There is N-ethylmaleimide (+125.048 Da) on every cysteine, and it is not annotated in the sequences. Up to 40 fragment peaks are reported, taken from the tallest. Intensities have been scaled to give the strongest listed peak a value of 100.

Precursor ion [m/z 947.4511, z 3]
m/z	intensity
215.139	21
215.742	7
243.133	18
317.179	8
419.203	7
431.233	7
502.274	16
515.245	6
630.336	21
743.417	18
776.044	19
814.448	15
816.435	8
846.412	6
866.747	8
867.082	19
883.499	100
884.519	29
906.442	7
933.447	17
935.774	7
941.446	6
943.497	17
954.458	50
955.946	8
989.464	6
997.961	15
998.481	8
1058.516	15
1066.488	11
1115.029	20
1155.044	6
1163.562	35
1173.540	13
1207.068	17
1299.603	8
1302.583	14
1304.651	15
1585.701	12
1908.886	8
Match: LEGQSPPHSPPKGPEEDDEAIQAQQR
P(correct): 99%
Next best: none
PTMs: none; Elemental formula: C119H186N36O45; Mass error: -2.0 ppm; Bonds covered: 17 of 25; Measured neutral mass: 2839.331 Da; Residues the ladder does not order: L1-E2, G3-Q4, P10-K12, G13-E15, Q24-R26
Assigned peaks: a2 at 215.139; b2 at 243.133; internal SPPH at 419.203; y3 at 431.233; y4 at 502.274; b5 at 515.245; y5 at 630.336; y6 at 743.417; y7 at 814.448; b8 at 846.412; y24+++ at 866.747; y24+++ isotope at 867.082; b9 at 933.447; prec-H2O+++ at 941.446; y8 at 943.497; y17++ at 954.458; y18-NH3++ at 989.464; y18++ at 997.961; y9 at 1058.516; y19++ at 1066.488; y20++ at 1115.029; y21-NH3++ at 1155.044; y21++ at 1163.562; y10 at 1173.540; y22++ at 1207.068; y24++ at 1299.603; y11 at 1302.583; y14 at 1585.701

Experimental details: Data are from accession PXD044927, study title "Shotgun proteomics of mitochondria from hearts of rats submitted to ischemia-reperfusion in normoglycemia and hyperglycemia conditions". The sample was prepared from Rattus norvegicus. The sample: material: cardiac mitochondria; treatment: ex vivo ischemia-reperfusion; medium: hyperglycemic Krebs-Henseleit buffer. Protein digestion was performed with trypsin. The instrument was Q Exactive HF.